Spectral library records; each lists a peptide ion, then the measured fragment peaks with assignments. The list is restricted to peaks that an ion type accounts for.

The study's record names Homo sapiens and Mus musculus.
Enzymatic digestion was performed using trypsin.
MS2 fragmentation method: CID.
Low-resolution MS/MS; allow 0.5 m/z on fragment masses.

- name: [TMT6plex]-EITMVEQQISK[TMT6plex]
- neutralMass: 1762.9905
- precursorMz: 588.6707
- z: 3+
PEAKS
peak(376.21, 167) = y1
peak(377.21, 25) = y1 isotope
peak(416.85, 37) = y5++
peak(463.17, 481) = y2
peak(576.44, 196) = y3
peak(577.40, 45) = y3 isotope
peak(594.95, 204) = b8++
peak(651.45, 1000) = b9++
peak(695.10, 402) = b10++
peak(704.44, 93) = y4 or b4
peak(803.43, 51) = b5
peak(932.36, 38) = b6
peak(1188.54, 23) = b8
//
Est. probability: 0.99

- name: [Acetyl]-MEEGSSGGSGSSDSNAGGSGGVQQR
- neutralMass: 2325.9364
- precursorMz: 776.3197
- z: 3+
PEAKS
peak(423.27, 77) = y9++
peak(431.41, 312) = y3
peak(432.08, 102) = b3
peak(458.75, 129) = y10++
peak(576.29, 123) = b5
peak(644.18, 147) = y6
peak(660.54, 188) = y14++
peak(692.29, 99) = a7
peak(732.71, 329) = y16++ or b16-H2O++
peak(759.40, 1000) = b8-H2O
peak(799.08, 141) = b18++
peak(804.76, 230) = y18++
peak(832.69, 320) = y19++
peak(842.33, 96) = b19++
peak(845.62, 113) = y9
peak(876.35, 399) = y20++
peak(920.19, 235) = y21++
peak(948.44, 323) = y22++
//
Est. probability: 0.99

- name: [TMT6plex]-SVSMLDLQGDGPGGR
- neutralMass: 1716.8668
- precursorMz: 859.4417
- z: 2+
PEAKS
peak(416.21, 76) = b2
peak(426.03, 93) = y5-NH3
peak(443.05, 1000) = y5
peak(503.16, 80) = b3
peak(616.10, 69) = b4-H2O
peak(634.36, 72) = b4
peak(747.24, 137) = b5
peak(953.40, 104) = y10-H2O
peak(975.52, 115) = b7
peak(976.59, 70) = b7 isotope
peak(1275.27, 818) = b10
peak(1276.41, 416) = b10 isotope
//
Est. probability: 0.99

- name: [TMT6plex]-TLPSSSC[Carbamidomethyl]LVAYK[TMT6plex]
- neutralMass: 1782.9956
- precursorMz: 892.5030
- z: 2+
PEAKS
peak(331.27, 206) = b1
peak(376.24, 150) = y1
peak(416.45, 111) = a2
peak(426.39, 61) = b2-H2O
peak(444.18, 324) = b2
peak(539.26, 261) = y2
peak(540.30, 89) = y2 isotope
peak(610.31, 259) = y3 or b4-H2O
peak(709.43, 133) = y4
peak(727.43, 77) = y11++
peak(883.44, 86) = p-H2O++
peak(982.48, 102) = y6
peak(1075.54, 148) = b8
peak(1174.40, 234) = b9
peak(1175.45, 121) = b9 isotope
peak(1245.38, 183) = b10
peak(1246.55, 104) = b10 isotope
peak(1340.41, 1000) = y10
peak(1341.44, 538) = y10 isotope
peak(1408.47, 169) = b11
peak(1409.31, 64) = b11 isotope
//
Est. probability: 0.99